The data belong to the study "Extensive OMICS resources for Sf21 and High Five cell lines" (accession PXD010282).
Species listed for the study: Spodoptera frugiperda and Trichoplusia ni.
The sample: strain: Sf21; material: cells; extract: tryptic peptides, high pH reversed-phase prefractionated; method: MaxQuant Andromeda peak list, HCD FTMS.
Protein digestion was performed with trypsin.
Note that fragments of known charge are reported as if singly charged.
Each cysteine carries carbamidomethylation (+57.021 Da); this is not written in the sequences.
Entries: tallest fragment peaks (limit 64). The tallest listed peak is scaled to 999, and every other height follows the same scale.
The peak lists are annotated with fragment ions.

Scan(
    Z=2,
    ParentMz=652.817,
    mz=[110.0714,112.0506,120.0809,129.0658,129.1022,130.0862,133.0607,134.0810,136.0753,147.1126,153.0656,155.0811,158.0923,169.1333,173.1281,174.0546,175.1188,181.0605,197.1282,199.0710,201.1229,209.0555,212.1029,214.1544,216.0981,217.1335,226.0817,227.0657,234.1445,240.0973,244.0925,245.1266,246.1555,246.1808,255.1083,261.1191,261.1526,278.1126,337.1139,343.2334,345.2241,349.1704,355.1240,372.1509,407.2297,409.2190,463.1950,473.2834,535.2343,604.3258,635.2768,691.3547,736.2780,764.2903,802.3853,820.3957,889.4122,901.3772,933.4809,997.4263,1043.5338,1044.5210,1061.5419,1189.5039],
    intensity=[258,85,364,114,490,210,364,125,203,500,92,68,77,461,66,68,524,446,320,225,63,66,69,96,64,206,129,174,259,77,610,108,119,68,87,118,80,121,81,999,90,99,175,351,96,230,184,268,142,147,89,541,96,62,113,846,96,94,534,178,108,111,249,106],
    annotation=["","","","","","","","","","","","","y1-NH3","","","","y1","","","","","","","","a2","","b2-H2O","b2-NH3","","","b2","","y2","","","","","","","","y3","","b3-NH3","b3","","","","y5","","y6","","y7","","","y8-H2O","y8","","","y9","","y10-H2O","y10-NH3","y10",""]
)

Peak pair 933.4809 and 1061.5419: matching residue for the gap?
The match is glutamine (Q): gap 128.0610, residue mass 128.0586.

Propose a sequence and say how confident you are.
1. DQQIESMGAVAR - 0.99

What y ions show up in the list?
y1, y2, y3, y5, y6, y7, y8, y9 and y10.

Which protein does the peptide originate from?
E3 ubiquitin-protein ligase BRE1 (SFRICE_007043, A0A2H1WUB1, Spodoptera frugiperda), residues 1287 to 1298 (shared; other genes: 1).

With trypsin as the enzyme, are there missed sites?
No.